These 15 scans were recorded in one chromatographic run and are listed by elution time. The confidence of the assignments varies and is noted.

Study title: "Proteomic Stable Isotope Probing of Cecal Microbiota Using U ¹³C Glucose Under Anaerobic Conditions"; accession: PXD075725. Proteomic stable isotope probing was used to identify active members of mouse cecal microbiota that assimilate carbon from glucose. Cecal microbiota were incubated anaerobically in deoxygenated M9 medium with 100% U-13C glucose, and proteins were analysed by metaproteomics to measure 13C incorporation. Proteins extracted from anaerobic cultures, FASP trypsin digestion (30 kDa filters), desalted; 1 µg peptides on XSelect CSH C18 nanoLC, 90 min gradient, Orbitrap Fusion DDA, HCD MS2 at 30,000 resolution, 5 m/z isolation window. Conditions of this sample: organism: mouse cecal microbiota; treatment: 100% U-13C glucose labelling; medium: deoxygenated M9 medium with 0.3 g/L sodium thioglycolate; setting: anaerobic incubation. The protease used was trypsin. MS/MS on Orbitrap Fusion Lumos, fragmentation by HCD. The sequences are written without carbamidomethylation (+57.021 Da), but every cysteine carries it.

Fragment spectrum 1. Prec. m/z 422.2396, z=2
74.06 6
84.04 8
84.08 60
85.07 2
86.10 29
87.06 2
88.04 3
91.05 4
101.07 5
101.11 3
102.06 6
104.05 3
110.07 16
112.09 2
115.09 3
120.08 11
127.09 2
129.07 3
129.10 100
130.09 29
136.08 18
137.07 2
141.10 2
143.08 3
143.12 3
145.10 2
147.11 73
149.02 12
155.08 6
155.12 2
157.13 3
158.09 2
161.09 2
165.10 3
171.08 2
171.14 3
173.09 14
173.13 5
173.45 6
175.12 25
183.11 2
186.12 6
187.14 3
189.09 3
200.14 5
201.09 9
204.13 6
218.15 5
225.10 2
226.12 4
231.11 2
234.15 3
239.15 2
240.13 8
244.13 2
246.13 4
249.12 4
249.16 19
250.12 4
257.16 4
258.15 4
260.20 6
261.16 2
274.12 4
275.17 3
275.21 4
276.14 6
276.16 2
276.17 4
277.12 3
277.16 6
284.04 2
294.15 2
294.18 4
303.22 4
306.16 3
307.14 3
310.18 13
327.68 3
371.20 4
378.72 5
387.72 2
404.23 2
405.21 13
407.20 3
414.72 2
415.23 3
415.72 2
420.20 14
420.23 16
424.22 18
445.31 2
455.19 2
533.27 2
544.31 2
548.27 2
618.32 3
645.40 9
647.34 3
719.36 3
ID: no confident match

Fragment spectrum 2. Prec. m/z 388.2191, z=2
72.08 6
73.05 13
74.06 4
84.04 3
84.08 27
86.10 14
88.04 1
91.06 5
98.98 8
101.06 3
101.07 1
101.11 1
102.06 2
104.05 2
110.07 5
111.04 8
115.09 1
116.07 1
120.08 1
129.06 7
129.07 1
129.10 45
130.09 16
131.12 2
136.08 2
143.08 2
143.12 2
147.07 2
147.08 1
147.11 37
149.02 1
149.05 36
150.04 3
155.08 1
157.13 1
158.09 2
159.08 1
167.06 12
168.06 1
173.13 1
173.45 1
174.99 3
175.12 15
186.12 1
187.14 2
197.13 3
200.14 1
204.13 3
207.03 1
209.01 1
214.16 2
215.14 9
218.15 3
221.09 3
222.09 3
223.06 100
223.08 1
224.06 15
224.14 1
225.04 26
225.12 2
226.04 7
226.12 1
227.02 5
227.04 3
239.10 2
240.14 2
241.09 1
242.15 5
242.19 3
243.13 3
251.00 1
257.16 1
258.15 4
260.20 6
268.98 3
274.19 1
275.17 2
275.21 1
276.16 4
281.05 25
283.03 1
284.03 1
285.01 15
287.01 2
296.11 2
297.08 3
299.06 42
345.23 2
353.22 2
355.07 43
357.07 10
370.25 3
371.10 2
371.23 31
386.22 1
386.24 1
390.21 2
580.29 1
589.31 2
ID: unidentified

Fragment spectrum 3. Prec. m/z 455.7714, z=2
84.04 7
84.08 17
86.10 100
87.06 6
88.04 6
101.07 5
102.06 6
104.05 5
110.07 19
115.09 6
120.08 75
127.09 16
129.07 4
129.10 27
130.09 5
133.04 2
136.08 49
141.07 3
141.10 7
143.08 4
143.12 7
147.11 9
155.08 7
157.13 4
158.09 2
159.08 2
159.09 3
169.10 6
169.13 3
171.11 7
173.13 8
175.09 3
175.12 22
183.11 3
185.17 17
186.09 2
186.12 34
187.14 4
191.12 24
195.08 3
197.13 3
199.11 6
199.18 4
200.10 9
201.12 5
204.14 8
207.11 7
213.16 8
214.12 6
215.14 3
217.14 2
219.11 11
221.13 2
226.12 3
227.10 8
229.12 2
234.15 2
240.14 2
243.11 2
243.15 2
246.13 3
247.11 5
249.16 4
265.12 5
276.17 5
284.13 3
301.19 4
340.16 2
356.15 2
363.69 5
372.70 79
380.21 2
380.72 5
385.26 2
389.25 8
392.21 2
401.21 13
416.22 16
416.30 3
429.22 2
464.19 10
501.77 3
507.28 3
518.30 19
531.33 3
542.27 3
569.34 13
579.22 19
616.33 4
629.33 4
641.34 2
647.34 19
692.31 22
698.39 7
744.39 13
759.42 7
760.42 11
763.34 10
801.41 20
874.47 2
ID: IVEPSPIR
Confidence in the match: outside chance
Annotated peaks: 175.12: y1 +R; 385.26: y3 +PI; 569.34: y5 +PS; 698.39: y6 +E; 213.16: b2 +IV; 158.09: y1-NH3; 276.17: y5-H2O++; 185.17: a2; 84.04: immonium E-H2O; 86.10: immonium L/I; 102.06: immonium E

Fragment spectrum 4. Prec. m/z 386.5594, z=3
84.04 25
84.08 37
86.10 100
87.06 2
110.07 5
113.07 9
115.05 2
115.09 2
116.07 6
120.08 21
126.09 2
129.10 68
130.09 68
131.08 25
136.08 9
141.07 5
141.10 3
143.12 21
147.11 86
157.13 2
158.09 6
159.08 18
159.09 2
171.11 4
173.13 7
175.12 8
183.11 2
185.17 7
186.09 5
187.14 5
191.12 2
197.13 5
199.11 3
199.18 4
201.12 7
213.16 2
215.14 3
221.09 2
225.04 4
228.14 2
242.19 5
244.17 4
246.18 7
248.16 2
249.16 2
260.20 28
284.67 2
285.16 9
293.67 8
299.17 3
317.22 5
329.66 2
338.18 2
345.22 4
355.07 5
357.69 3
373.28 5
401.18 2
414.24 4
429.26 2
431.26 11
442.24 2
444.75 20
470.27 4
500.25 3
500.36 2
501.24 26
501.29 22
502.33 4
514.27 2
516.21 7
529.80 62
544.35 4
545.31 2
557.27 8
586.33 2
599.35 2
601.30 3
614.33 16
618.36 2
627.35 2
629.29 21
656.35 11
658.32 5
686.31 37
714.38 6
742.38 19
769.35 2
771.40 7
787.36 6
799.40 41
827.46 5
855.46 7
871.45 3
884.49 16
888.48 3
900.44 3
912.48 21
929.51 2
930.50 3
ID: GTRADLLNAVK
Confidence in the match: secure
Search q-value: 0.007
Annotated peaks: 147.11: y1 +K; 246.18: y2 +V; 317.22: y3 +A; 431.26: y4 +N; 544.35: y5 +L; 159.08: b2 +GT; 158.09: b3++ +R; 501.24: b5 +AD; 614.33: b6 +L; 129.10: y1-H2O; 130.09: y1-NH3; 414.24: y4-NH3; 141.07: b2-H2O; 131.08: a2; 586.33: a6; 285.16: NAV internal; 299.17: LNA internal; 84.08: immonium K-NH3; 86.10: immonium L/I; 87.06: immonium N
Probably mixed in: TGIDRDELLK, charge 3, m/z 387.22; its peaks: 260.20: y2; 373.28: y3; 502.33: y4; 658.32: b6; 787.36: b7; 888.48: y7; 900.44: b8

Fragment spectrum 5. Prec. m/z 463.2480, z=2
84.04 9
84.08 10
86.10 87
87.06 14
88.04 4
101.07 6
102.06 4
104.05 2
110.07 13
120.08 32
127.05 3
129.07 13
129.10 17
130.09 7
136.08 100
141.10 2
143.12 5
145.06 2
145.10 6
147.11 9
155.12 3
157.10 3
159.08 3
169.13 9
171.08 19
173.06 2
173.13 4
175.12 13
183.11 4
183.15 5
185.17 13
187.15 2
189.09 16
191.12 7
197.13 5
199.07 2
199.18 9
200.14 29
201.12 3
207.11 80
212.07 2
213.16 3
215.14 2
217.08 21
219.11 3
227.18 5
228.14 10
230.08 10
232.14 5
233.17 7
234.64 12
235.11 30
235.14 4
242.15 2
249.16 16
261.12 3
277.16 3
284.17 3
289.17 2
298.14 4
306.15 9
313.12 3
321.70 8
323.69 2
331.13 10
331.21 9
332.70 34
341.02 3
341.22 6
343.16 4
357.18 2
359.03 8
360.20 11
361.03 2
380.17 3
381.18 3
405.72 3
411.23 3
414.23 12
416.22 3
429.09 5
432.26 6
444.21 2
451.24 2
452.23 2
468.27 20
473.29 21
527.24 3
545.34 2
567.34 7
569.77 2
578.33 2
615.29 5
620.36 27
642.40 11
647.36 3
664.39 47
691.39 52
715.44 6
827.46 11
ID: AYAFLQGR
Confidence in the match: probable
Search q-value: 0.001
Annotated peaks: 175.12: y1 +R; 232.14: y2 +G; 360.20: y3 +Q; 473.29: y4 +L; 620.36: y5 +F; 691.39: y6 +A; 235.11: b2 +AY; 306.15: b3 +A; 207.11: a2; 191.12: AF-CO internal; 219.11: AF internal; 242.15: LQ internal; 84.04: immonium Q-NH3; 86.10: immonium L/I; 101.07: immonium Q; 120.08: immonium F; 136.08: immonium Y
Probably mixed in: TDNILYPVHGVR, charge 3, m/z 461.92; its peaks: 217.08: b2; 331.13: b3; 331.21: y3; 444.21: b4; 468.27: y4; 567.34: y5; 664.39: y6; 827.46: y7

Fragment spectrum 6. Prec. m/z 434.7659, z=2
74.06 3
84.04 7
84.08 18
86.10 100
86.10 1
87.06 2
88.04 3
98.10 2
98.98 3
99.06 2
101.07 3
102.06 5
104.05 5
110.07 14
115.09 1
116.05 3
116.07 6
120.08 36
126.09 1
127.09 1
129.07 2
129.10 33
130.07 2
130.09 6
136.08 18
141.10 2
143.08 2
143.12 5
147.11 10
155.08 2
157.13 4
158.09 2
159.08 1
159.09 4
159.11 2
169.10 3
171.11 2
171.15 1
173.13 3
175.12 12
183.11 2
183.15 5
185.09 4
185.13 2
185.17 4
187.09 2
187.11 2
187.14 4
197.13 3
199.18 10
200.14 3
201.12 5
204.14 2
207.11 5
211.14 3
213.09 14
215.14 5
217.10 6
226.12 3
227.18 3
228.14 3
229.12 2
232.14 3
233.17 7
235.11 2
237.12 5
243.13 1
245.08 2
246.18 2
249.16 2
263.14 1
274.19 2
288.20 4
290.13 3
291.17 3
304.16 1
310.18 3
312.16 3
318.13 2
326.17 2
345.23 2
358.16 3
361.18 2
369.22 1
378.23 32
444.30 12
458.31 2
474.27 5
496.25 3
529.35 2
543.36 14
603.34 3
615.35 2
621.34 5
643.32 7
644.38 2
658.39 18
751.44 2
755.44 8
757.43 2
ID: LPDVGLVR
Confidence in the match: probable
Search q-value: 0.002
Annotated peaks: 175.12: y1 +R; 274.19: y2 +V; 444.30: y4 +GL; 543.36: y5 +V; 658.39: y6 +D; 755.44: y7 +P; 378.23: y7++; 211.14: b2 +LP; 326.17: b3 +D; 158.09: y1-NH3; 369.22: y7-H2O++; 183.15: a2; 312.16: PDV internal; 86.10: immonium L/I; 88.04: immonium D

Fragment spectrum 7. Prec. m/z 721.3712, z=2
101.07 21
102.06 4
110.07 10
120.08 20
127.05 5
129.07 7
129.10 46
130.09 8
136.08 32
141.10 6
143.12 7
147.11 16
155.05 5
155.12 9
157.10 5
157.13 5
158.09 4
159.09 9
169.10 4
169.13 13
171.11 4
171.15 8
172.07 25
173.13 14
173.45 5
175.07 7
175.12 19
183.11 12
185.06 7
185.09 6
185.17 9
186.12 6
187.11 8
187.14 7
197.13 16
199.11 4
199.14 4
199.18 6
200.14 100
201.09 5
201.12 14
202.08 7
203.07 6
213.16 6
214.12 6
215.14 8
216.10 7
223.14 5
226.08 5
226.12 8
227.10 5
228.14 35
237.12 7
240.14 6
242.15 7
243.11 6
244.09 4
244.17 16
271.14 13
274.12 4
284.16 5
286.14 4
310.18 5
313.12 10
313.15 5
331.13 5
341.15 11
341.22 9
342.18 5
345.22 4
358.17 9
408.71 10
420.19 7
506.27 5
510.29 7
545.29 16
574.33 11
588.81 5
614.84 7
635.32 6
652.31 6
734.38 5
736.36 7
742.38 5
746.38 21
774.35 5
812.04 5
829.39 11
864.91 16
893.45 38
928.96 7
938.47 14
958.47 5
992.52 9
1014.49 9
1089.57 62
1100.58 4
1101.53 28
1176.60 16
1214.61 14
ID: unassigned

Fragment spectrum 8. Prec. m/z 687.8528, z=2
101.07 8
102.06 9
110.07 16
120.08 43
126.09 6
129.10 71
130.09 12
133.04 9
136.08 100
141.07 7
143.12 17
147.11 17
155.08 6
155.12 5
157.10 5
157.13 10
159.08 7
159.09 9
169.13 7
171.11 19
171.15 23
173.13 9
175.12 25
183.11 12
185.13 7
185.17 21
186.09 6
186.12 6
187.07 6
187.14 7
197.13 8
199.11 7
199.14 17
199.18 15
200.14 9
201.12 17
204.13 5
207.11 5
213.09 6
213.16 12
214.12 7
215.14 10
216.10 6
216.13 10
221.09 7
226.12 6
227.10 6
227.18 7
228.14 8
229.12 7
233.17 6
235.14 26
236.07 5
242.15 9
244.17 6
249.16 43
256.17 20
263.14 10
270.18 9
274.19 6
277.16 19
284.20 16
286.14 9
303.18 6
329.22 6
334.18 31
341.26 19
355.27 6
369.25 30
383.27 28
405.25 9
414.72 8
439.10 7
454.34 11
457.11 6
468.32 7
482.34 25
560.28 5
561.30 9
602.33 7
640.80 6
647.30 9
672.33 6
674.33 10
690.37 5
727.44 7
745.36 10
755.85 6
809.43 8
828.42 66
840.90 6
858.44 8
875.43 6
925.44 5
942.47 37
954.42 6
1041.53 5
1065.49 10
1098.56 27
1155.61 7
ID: LYGVNPENALER
Confidence in the match: probable
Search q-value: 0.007
Annotated peaks: 175.12: y1 +R; 602.33: y5; 828.42: y7 +PE; 414.72: y7++; 942.47: y8 +N; 1041.53: y9 +V; 1098.56: y10 +G; 277.16: b2 +LY; 334.18: b3 +G; 925.44: y8-NH3; 249.16: a2; 102.06: immonium E; 136.08: immonium Y

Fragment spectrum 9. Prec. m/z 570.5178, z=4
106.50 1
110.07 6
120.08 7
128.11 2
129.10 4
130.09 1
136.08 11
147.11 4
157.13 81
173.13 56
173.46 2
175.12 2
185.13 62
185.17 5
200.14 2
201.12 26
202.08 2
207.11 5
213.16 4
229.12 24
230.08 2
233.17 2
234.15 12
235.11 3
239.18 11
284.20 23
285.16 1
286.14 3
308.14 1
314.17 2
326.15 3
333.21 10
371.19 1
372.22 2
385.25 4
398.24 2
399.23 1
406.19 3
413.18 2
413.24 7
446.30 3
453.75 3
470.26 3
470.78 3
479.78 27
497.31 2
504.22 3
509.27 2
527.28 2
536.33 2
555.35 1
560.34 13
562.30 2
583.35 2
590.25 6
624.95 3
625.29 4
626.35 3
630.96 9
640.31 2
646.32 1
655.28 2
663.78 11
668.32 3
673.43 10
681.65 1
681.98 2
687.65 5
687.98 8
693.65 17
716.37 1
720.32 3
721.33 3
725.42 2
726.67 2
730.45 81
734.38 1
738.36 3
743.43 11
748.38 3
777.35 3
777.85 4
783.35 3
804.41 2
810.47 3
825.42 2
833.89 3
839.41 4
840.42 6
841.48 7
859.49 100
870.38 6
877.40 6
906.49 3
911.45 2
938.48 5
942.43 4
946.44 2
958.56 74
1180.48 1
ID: no confident match

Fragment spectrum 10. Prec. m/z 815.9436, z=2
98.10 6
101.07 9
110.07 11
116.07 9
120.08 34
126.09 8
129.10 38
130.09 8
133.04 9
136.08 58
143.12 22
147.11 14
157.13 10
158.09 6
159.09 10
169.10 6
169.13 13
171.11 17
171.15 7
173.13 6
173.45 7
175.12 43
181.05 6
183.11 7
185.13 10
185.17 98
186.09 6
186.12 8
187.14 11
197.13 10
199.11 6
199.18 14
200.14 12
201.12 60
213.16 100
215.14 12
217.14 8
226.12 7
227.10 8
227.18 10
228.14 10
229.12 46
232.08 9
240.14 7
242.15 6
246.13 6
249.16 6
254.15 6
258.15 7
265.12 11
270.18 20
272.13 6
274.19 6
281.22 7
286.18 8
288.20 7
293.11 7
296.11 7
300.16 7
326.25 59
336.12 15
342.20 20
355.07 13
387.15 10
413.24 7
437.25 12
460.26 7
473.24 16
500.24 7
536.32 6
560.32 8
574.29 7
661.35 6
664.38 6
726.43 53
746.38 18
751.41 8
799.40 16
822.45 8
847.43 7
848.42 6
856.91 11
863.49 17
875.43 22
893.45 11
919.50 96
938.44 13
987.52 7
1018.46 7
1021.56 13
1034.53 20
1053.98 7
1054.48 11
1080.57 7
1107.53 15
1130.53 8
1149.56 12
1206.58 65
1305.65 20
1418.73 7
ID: VLEGYVDSLPGQVVR
Confidence in the match: outside chance
Annotated peaks: 175.12: y1 +R; 274.19: y2 +V; 1418.73: y13; 213.16: b2 +VL; 342.20: b3 +E; 661.35: b6 +GYV; 158.09: y1-NH3; 185.17: a2; 300.16: LEG internal; 101.07: immonium Q; 136.08: immonium Y

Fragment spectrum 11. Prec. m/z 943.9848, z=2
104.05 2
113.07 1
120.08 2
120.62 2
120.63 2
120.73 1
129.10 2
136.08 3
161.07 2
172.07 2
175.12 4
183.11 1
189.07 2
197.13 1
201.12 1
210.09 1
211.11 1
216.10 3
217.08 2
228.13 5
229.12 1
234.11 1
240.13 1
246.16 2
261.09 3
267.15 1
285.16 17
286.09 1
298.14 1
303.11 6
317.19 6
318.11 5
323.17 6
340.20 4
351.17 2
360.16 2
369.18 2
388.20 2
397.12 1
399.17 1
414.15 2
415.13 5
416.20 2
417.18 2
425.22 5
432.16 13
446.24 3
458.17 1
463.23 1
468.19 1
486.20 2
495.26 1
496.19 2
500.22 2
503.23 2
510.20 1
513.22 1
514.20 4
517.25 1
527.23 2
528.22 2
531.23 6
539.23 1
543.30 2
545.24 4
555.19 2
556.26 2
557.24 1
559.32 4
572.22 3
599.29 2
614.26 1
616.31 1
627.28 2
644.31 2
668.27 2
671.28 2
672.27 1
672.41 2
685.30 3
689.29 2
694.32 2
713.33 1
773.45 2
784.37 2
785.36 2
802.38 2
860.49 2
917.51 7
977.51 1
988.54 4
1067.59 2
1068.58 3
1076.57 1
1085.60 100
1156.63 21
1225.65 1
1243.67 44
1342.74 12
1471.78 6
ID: no peptide assigned

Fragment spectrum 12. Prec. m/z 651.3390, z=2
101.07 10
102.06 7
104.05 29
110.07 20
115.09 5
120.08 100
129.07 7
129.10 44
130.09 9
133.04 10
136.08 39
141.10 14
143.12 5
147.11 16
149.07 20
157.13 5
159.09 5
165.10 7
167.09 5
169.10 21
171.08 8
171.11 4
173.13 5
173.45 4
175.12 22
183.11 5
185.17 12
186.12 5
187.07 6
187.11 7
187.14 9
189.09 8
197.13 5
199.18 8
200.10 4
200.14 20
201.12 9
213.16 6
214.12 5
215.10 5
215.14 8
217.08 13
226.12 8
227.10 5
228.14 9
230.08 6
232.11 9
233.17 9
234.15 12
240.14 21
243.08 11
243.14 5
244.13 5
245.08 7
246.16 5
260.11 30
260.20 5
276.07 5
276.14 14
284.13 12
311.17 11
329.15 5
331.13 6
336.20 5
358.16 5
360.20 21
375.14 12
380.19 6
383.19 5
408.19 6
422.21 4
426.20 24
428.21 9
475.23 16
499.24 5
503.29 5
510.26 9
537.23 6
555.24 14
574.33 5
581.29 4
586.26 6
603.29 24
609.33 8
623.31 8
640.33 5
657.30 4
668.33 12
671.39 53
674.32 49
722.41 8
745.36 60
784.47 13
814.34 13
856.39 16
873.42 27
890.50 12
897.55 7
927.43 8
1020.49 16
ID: unidentified

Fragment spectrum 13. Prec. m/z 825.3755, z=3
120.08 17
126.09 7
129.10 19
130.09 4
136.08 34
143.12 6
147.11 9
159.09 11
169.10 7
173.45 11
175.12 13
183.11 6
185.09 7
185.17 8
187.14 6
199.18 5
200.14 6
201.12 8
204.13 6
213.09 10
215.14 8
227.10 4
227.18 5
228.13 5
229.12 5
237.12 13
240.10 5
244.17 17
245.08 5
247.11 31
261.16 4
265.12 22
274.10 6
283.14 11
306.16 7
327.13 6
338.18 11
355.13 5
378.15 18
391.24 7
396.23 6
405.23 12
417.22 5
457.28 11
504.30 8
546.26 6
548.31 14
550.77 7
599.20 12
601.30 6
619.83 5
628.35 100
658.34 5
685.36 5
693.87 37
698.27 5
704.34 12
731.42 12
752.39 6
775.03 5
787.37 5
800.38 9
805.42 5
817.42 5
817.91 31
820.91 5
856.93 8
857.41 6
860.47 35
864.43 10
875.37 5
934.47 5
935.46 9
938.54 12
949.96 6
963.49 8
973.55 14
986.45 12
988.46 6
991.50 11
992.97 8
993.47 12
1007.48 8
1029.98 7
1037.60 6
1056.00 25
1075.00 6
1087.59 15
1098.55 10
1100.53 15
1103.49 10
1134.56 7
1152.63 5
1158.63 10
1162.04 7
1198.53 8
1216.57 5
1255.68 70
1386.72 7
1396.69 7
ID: DPNYDCTSSGEALLQEIKDYR
Confidence in the match: favoured
Annotated peaks: 175.12: y1 +R; 338.18: y2 +Y; 935.46: y16++; 992.97: y17++ +D; 213.09: b2 +DP; 327.13: b3 +N; 805.42: y6-H2O; 934.47: y7-NH3; 185.09: a2; 136.08: immonium Y; 993.47: y17++ 13C

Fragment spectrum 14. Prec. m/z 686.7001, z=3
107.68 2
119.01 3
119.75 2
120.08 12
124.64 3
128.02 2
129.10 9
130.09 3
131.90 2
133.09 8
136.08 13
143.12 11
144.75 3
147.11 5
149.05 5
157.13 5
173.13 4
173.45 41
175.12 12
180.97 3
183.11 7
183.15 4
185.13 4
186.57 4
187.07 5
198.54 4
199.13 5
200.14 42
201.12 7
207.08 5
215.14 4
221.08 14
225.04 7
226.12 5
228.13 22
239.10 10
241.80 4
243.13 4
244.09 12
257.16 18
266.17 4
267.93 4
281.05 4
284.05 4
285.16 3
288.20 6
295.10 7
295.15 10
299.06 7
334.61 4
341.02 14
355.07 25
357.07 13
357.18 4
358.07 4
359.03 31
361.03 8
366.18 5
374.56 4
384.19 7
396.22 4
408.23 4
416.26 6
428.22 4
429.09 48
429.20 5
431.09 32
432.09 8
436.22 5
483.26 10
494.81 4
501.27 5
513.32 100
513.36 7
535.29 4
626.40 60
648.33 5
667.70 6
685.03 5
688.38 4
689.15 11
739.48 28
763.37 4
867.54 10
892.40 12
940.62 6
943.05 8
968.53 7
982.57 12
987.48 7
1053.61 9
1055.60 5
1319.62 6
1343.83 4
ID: NLSSVFDELADQILPQLR
Confidence in the match: secure
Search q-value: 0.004
Annotated peaks: 175.12: y1 +R; 288.20: y2 +L; 416.26: y3 +Q; 513.32: y4 +P; 257.16: y4++; 626.40: y5 +L; 739.48: y6 +I; 867.54: y7 +Q; 982.57: y8 +D; 1053.61: y9 +A; 228.13: b2 +NL; 501.27: b5 +SSV; 648.33: b6 +F; 763.37: b7 +D; 892.40: b8 +E; 1319.62: b12; 384.19: b4-H2O; 483.26: b5-H2O; 987.48: b9-H2O; 200.14: a2; 157.13: LA-CO internal; 173.13: LS-CO internal; 183.11: LS-H2O internal; 185.13: LA internal; 187.07: AD internal; 201.12: LS internal; 215.14: EL-CO internal; 226.12: PQ internal; 243.13: EL internal; 244.09: DQ internal; 357.18: DQI internal; 428.22: LADQ internal; 429.20: DELA internal; 120.08: immonium F

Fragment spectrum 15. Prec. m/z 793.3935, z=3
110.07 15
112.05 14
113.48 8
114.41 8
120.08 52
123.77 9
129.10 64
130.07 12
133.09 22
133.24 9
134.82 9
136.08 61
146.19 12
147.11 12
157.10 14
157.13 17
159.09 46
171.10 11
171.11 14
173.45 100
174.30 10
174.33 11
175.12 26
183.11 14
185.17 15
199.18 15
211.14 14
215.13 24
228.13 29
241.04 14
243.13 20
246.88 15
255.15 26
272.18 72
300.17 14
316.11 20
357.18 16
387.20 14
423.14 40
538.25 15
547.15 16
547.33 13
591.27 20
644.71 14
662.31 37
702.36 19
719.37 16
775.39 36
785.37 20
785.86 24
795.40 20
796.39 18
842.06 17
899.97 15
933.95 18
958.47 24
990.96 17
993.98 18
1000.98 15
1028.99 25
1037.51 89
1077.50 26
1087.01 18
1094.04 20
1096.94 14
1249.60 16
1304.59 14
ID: GVAEDIAGVFVATAGNMLAEEASR
Confidence in the match: probable
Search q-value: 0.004
Annotated peaks: 175.12: y1 +R; 591.27: y5; 662.31: y6 +A; 775.39: y7 +L; 1077.50: y10 +GNM; 1249.60: y12 +TA; 157.10: b2 +GV; 228.13: b3 +A; 357.18: b4 +E; 129.10: a2; 316.11: AED internal; 120.08: immonium F